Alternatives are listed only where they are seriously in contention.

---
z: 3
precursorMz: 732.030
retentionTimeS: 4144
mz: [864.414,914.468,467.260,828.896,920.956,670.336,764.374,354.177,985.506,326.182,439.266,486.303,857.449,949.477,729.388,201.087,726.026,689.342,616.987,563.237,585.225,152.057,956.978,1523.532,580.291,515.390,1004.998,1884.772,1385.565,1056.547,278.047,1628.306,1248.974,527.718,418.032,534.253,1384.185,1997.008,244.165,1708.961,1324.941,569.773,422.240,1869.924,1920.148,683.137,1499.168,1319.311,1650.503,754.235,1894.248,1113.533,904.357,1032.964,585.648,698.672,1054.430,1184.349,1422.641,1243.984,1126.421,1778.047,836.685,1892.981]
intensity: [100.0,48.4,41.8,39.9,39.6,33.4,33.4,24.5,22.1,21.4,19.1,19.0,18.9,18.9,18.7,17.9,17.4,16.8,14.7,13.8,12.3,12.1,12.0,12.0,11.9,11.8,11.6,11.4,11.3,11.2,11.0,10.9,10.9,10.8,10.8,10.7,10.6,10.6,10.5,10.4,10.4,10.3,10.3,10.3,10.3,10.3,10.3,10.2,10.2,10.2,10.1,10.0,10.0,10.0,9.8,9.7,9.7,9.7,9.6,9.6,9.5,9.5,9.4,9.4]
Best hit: AGGPALAEAEAEAAAGGAGADGGKPK
Posterior probability: 0.90
Close rivals: none
Neutral mass: 2193.068 Da
Stretches of unproven order: A1-G2, P4-A5, A9-A13, G17-A18, G19-D21, G22-K24, P25-K26
Peak labels: 201.087 [int(AE)], 244.165 [y2], 326.182 [a5], 354.177 [b5], 439.266 [a6], 467.260 [b6], 486.303 [y5], 670.336 [y23^3], 689.342 [y24^3], 726.026 [precursor-18^3], 729.388 [y8], 764.374 [y18^2], 828.896 [y19^2], 857.449 [y10], 864.414 [y20^2], 914.468 [y11], 920.956 [y21^2], 985.506 [y12], 1004.998 [y23^2], 1056.547 [y13]

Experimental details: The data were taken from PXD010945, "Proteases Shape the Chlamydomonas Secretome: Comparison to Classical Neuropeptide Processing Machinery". Organism: Chlamydomonas reinhardtii. Sample conditions: material: soluble secretome of mating gametes; extract: SDS-PAGE gel slice, tryptic digest. Proteolysis: trypsin. Source instrument: Orbitrap Fusion.